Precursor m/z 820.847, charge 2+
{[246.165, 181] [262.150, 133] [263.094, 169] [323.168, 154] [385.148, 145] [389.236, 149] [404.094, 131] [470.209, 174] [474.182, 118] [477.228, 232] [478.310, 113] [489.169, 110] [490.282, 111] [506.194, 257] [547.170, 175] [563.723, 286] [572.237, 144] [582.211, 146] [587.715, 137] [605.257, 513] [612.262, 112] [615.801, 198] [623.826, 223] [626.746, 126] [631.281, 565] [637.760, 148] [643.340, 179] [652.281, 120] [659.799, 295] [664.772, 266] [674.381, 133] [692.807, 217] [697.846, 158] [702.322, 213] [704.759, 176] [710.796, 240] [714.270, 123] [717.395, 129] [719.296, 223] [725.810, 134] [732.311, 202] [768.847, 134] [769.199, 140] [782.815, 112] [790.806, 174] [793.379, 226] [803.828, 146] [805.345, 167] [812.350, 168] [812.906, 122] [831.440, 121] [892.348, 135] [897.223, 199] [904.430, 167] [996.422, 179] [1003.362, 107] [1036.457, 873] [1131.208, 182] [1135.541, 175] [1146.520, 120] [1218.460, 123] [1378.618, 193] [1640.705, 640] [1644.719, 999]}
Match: FDDQVNEGDMTIEK, fairly confident, 90%
Modifications: none
Backbone bonds with an ion: 7 of 13
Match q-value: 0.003
Cleavage: one end was not made by the enzyme
Residues whose order the peaks leave open: F1-D2, D3-Q4, G8-M10, I12-K14
Identified fragments:
| m/z | ion |
|---|---|
| 389.236 | y(3) |
| 490.282 | y(4) |
| 793.379 | y(7) |
| 1036.457 | y(9) |
| 1135.541 | y(10) |
| 1378.618 | y(12) |
| 506.194 | b(4) |
| 605.257 | b(5) |
| 719.296 | b(6) |
| 489.169 | b(4)-NH3 |
| 1003.362 | b(9)-NH3 |
| 812.350 | precursor-NH3²⁺ |
| 1640.705 | precursor |

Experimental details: The digesting enzyme was trypsin. The data come from timsTOF Pro.